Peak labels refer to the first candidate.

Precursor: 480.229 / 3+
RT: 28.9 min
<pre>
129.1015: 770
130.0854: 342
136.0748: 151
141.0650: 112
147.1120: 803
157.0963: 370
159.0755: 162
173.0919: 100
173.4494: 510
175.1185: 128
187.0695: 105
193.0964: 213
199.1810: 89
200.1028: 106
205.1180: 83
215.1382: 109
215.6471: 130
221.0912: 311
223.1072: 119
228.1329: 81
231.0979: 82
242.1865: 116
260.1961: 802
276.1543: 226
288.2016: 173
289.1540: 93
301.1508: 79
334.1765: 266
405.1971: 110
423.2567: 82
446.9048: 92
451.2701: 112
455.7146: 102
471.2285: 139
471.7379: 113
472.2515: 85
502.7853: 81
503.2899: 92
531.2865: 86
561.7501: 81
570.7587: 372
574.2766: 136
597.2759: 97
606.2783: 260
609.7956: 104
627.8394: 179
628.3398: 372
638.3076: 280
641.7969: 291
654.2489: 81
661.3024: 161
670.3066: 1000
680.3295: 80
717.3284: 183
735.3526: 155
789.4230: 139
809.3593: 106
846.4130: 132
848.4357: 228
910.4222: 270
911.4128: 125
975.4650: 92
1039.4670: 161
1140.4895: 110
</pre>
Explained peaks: no assignments
Shortlist: not identified
Neutral mass: 1437.665 Da

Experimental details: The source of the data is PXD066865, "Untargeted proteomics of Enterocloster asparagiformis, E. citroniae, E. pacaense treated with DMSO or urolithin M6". Conditions of this sample: material: cell lysate; treatment: vehicle (DMSO); time: 4 h. Enzymatic digestion was performed using trypsin. Instrument used: Orbitrap Fusion.